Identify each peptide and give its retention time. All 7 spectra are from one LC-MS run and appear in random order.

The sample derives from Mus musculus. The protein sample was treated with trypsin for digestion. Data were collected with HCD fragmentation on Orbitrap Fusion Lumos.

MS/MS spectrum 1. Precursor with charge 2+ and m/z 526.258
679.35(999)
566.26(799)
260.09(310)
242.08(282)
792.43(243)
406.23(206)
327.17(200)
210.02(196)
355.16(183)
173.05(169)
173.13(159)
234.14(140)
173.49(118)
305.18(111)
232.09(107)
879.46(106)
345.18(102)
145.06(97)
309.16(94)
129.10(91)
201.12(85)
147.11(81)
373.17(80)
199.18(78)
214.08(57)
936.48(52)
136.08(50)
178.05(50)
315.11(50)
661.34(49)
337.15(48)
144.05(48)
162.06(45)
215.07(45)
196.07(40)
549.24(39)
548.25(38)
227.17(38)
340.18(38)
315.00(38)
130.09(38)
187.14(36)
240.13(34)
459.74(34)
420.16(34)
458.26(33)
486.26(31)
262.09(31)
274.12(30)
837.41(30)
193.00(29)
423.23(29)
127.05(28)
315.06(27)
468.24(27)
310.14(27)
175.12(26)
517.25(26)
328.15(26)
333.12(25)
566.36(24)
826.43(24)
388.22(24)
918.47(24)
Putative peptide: N(+0.98)GSLIC(+57.02)TASK (confidence 0.99)
Matched peaks:
| m/z | ion |
|---|---|
| 147.11 | y1 +K |
| 234.14 | y2 +S |
| 305.18 | y3 +A |
| 406.23 | y4 +T |
| 566.26 | y5 +C(+57.02) |
| 679.35 | y6 +I |
| 340.18 | y6++ |
| 792.43 | y7 +L |
| 879.46 | y8 +S |
| 936.48 | y9 +G |
| 173.05 | b2 +N(+0.98)G |
| 260.09 | b3 +S |
| 373.17 | b4 +L |
| 486.26 | b5 +I |
| 129.10 | y1-H2O |
| 130.09 | y1-NH3 |
| 388.22 | y4-H2O |
| 548.25 | y5-H2O |
| 549.24 | y5-NH3 |
| 661.34 | y6-H2O |
| 918.47 | y9-H2O |
| 459.74 | y9-H2O++ |
| 242.08 | b3-H2O |
| 355.16 | b4-H2O |
| 468.24 | b5-H2O |
| 145.06 | a2 |
| 232.09 | a3 |
| 345.18 | a4 |
| 458.26 | a5 |
| 517.25 | p-H2O++ |
| 173.13 | internal-SL-CO |
| 199.18 | internal-LI-CO |
| 201.12 | internal-SL |
| 227.17 | internal-LI |
| 262.09 | internal-C(+57.02)T |
| 274.12 | internal-IC(+57.02) |
| 315.11 | internal-C(+57.02)TA-H2O |
| 333.12 | internal-C(+57.02)TA |
| 420.16 | internal-C(+57.02)TAS |
Recorded at 57.4 min

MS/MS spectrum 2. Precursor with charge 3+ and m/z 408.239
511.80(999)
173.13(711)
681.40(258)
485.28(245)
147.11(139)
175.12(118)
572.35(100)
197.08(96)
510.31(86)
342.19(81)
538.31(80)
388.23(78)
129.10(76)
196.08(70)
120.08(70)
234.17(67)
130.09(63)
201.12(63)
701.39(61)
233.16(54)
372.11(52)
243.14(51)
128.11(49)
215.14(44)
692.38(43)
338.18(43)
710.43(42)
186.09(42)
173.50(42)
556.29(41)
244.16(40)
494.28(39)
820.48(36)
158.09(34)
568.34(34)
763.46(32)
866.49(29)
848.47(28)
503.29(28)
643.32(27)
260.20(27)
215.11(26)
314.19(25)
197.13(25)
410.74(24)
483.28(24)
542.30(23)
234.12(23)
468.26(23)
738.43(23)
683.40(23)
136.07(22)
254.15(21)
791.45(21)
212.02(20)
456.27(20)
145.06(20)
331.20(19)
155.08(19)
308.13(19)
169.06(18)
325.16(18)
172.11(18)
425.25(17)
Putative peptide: SIGQRPVPGVGR (confidence 0.99)
Matched peaks:
| m/z | ion |
|---|---|
| 175.12 | y1 +R |
| 331.20 | y3 +VG |
| 388.23 | y4 +G |
| 485.28 | y5 +P |
| 243.14 | y5++ |
| 681.40 | y7 +PV |
| 483.28 | y9++ +QR |
| 511.80 | y10++ +G |
| 568.34 | y11++ +I |
| 201.12 | b2 +SI |
| 542.30 | b5 +GQR |
| 738.43 | b7 +PV |
| 158.09 | y1-NH3 |
| 215.11 | y2-NH3 |
| 468.26 | y5-NH3 |
| 820.48 | y8-NH3 |
| 410.74 | y8-NH3++ |
| 503.29 | y10-NH3++ |
| 173.13 | a2 |
| 710.43 | a7 |
| 155.08 | internal-PG |
| 186.09 | internal-GQ |
| 197.13 | internal-PV |
| 254.15 | internal-VPG |
| 342.19 | internal-GQR |
Recorded at 42.8 min

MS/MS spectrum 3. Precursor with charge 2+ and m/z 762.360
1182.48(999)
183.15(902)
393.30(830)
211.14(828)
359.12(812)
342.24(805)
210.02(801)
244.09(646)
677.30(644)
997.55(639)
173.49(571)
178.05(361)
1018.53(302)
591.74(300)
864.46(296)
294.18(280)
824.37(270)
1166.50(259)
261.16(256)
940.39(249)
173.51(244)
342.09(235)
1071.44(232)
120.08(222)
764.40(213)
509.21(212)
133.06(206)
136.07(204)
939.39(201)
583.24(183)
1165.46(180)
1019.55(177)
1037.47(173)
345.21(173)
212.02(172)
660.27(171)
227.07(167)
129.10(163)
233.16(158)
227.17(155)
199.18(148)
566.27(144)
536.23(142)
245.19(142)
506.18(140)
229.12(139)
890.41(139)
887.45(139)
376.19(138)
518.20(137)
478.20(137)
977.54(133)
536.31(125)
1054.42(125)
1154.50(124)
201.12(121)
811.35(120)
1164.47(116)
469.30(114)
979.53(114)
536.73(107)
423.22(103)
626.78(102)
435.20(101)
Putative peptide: DQDFPAHENQPLL (confidence 0.99)
Matched peaks:
| m/z | ion |
|---|---|
| 245.19 | y2 +LL |
| 342.24 | y3 +P |
| 1018.53 | y9 |
| 244.09 | b2 +DQ |
| 359.12 | b3 +D |
| 506.18 | b4 +F |
| 811.35 | b7 +PAH |
| 940.39 | b8 +E |
| 1054.42 | b9 +N |
| 1182.48 | b10 +Q |
| 591.74 | b10++ |
| 227.17 | y2-H2O |
| 227.07 | b2-NH3 |
| 342.09 | b3-NH3 |
| 1164.47 | b10-H2O |
| 1165.46 | b10-NH3 |
| 583.24 | b10-NH3++ |
| 478.20 | a4 |
| 435.20 | internal-PAHE |
| 509.21 | internal-HENQ |
| 677.30 | internal-PAHENQ |
| 120.08 | imm F |
Recorded at 106.0 min

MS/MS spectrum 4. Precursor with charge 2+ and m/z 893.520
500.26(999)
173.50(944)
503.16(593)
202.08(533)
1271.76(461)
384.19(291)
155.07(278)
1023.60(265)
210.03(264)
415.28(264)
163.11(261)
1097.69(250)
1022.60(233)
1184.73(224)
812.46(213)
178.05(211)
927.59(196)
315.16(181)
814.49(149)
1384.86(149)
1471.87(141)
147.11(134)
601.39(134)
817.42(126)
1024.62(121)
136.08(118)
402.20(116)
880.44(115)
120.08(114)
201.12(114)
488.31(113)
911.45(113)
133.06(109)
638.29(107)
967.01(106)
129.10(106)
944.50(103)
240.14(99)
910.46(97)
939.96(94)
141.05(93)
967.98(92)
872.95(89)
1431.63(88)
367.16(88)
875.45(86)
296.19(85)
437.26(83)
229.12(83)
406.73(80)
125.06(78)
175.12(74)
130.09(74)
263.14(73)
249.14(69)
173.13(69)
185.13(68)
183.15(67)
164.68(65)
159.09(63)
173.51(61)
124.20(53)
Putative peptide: SNLSLSSGLLNVLEVLK (confidence 0.99)
Matched peaks:
| m/z | ion |
|---|---|
| 147.11 | y1 +K |
| 488.31 | y4 +EVL |
| 601.39 | y5 +L |
| 927.59 | y8 +LNV |
| 1097.69 | y10 +GL |
| 1184.73 | y11 +S |
| 1271.76 | y12 +S |
| 1471.87 | y14 +SL |
| 202.08 | b2 +SN |
| 315.16 | b3 +L |
| 402.20 | b4 +S |
| 129.10 | y1-H2O |
| 130.09 | y1-NH3 |
| 384.19 | b4-H2O |
Recorded at 187.8 min

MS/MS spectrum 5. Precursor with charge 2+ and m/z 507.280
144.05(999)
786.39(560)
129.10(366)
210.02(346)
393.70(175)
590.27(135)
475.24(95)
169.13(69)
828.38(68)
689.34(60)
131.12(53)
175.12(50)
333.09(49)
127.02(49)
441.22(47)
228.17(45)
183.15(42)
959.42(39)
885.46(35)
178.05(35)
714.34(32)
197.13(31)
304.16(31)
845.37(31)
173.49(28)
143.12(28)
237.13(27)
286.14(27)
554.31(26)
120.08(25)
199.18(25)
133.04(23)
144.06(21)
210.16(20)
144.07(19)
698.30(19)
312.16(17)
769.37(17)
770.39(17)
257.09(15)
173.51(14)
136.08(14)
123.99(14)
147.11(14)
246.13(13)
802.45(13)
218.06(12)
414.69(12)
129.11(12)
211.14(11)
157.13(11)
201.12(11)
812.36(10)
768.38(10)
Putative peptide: KVPVDWNR (confidence 0.99)
Matched peaks:
| m/z | ion |
|---|---|
| 175.12 | y1 +R |
| 475.24 | y3 +WN |
| 590.27 | y4 +D |
| 689.34 | y5 +V |
| 786.39 | y6 +P |
| 393.70 | y6++ |
| 885.46 | y7 +V |
| 228.17 | b2 +KV |
| 768.38 | y6-H2O |
| 769.37 | y6-NH3 |
| 210.16 | b2-H2O |
| 211.14 | b2-NH3 |
| 312.16 | internal-PVD |
| 129.11 | imm R |
Recorded at 84.4 min

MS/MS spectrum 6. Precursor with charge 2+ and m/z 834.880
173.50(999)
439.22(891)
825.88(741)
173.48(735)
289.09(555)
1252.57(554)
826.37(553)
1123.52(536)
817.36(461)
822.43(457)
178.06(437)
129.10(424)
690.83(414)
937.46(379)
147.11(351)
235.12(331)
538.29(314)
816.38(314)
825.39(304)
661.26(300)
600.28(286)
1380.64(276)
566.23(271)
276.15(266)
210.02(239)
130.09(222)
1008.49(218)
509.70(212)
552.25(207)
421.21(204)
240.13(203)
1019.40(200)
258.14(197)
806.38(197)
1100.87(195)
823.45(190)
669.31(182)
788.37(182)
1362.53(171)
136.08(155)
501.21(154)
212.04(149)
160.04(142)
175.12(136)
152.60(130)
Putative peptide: C(+57.02)QKEDAN(+0.98)GNIVYEK (confidence 0.99)
Matched peaks:
| m/z | ion |
|---|---|
| 147.11 | y1 +K |
| 276.15 | y2 +E |
| 439.22 | y3 +Y |
| 538.29 | y4 +V |
| 822.43 | y7 +GNI |
| 937.46 | y8 +N(+0.98) |
| 1008.49 | y9 +A |
| 1123.52 | y10 +D |
| 1252.57 | y11 +E |
| 1380.64 | y12 +K |
| 690.83 | y12++ |
| 289.09 | b2 +C(+57.02)Q |
| 661.26 | b5 +KED |
| 509.70 | b9++ |
| 566.23 | b10++ +I |
| 129.10 | y1-H2O |
| 130.09 | y1-NH3 |
| 258.14 | y2-H2O |
| 421.21 | y3-H2O |
| 825.88 | p-H2O++ |
| 826.37 | p-NH3++ |
| 136.08 | imm Y |
Recorded at 35.9 min

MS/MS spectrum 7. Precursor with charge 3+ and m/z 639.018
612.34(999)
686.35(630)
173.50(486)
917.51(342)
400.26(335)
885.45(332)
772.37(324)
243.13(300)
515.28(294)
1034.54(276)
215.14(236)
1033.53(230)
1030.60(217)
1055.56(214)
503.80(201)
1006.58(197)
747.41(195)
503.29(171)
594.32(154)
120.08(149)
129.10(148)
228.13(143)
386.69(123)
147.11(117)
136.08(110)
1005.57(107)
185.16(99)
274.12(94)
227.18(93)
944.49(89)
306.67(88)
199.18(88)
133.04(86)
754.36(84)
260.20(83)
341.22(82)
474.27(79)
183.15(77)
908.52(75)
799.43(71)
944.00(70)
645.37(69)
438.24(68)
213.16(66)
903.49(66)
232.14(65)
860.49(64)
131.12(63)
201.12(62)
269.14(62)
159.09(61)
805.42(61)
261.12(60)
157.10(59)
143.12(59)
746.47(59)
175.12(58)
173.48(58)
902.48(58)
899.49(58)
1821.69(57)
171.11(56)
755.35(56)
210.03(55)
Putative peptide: FKTVAEALGILC(+57.02)PN(+0.98)GPVK (confidence 0.99)
Matched peaks:
| m/z | ion |
|---|---|
| 147.11 | y1 +K |
| 400.26 | y4 +GPV |
| 515.28 | y5 +N(+0.98) |
| 612.34 | y6 +P |
| 306.67 | y6++ |
| 772.37 | y7 +C(+57.02) |
| 386.69 | y7++ |
| 885.45 | y8 +L |
| 1055.56 | y10 +GI |
| 747.41 | b7 |
| 860.49 | b8 +L |
| 917.51 | b9 +G |
| 1030.60 | b10 +I |
| 129.10 | y1-H2O |
| 143.12 | internal-VA-CO |
| 171.11 | internal-VA |
| 199.18 | internal-IL-CO |
| 201.12 | internal-TV |
| 227.18 | internal-IL |
| 274.12 | internal-LC(+57.02) |
| 120.08 | imm F |
| 133.04 | imm C(cam) |
Recorded at 143.7 min